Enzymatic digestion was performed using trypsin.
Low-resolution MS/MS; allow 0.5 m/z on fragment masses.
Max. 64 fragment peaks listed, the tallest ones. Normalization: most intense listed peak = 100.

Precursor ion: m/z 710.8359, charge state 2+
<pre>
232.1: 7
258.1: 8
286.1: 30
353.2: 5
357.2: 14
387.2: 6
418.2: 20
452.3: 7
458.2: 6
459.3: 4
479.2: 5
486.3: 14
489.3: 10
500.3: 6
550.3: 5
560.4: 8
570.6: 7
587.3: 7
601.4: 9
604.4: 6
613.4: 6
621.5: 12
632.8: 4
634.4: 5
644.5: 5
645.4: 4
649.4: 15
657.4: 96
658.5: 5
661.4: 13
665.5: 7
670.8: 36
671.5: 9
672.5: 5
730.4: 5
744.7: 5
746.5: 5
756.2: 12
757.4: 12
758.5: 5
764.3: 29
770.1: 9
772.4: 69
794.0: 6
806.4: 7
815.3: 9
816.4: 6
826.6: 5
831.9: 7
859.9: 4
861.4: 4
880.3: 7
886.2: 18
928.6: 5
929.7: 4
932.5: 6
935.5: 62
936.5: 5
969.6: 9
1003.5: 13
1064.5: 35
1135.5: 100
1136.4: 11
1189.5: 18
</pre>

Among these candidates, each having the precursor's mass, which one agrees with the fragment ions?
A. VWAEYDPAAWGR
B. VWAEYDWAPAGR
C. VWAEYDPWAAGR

Answer: A
For the b and y ions, the match counts are 20 for A, 14 for B and 16 for C.

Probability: 99%
Peak identities: 232.1 y2; 258.1 a2; 286.1 b2; 357.2 b3; 418.2 y3; 458.2 a4; 486.3 b4; 489.3 y4; 560.4 y5; 649.4 b5; 657.4 y6; 658.5 y6 13C; 661.4 y11^2; 746.5 b6-18; 764.3 b6; 772.4 y7; 861.4 b7; 932.5 b8; 935.5 y8; 936.5 y8 13C; 1003.5 b9; 1064.5 y9; 1135.5 y10; 1136.4 y10 13C; 1189.5 b10